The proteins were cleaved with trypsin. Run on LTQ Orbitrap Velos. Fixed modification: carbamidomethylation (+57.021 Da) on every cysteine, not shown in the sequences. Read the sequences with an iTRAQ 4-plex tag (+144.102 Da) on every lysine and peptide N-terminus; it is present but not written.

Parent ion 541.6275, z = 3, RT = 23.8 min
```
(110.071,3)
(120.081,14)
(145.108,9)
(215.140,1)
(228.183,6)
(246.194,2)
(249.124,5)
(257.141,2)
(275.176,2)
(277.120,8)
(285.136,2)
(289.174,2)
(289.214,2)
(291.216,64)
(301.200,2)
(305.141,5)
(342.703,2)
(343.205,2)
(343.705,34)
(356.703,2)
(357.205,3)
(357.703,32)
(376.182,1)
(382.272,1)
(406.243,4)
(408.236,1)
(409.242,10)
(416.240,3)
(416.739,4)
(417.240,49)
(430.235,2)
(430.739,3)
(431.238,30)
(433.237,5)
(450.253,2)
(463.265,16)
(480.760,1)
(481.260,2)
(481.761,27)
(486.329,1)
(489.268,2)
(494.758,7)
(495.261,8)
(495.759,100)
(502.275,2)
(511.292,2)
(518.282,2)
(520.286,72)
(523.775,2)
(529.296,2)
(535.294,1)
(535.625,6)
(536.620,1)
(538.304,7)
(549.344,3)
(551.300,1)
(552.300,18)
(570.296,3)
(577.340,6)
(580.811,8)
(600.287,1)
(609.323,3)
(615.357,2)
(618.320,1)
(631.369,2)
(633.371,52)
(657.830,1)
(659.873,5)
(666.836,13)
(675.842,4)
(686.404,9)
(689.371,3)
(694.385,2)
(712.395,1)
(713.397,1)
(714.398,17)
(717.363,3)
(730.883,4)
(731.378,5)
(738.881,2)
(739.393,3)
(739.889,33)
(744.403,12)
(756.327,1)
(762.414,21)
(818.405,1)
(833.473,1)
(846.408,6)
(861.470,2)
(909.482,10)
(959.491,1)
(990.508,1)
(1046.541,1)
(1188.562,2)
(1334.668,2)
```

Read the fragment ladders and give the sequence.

Taking the precursor at m/z 541.6275 with its charge of 3+, we get a neutral mass of 1621.861 Da.

y ladder as read from the C-terminus, with water plus a proton (19.018) as the base:
y1 291.216: +272.198 = K(+144.10)
y2 406.243: +115.027 = D
y3 463.265: +57.022 = G
y4 520.286: +57.021 = G
y5 633.371: +113.085 = L/I
y6 762.414: +129.043 = E
y7 909.482: +147.068 = F
y8 1046.541: +137.059 = H
Subtracting the last y ion from MH+: 576.33 = a gap that fits C(+57.02) + K(+144.10), after taking off the terminal +144.10 (order open)

b series, N-terminal end first, starting from the mass of a proton (1.007):
b1 305.141: +304.134 = C(+57.02) with the terminal +144.10
b2 577.340: +272.199 = K(+144.10)
b3 714.398: +137.058 = H
b4 861.470: +147.072 = F
b5 990.508: +129.038 = E

Peptide matched to the spectrum: CKHFELGGDK, computed mass 1621.861 Da. Caveat: nothing in these steps tells L from I.

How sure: almost certain
What each peak is: 495.759 = b5^2, 520.286 = y4, 291.216 = y1, 633.371 = y5, 357.703 = b3^2, 431.238 = b4^2, 762.414 = y6, 552.300 = b6^2, 714.398 = b3, 463.265 = y3, 120.081 = immonium F, 666.836 = b9^2, 744.403 = y6-H2O, 909.482 = y7, 686.404 = a3, 145.108 = tag ion, 277.120 = int. FE, 580.811 = b7^2, 535.625 = precursor-H2O^3, 577.340 = b2, 659.873 = y9^2, 305.141 = b1, 249.124 = int. FE-CO, 406.243 = y2, 110.071 = immonium H, 609.323 = b8^2, 549.344 = a2, 285.136 = int. HF, 289.174 = b2^2, 523.775 = y8^2, 861.470 = b4, 257.141 = int. HF-CO, 502.275 = y4-H2O, 615.357 = y5-H2O, 990.508 = b5, 833.473 = a4, 657.830 = b9-H2O^2, 1046.541 = y8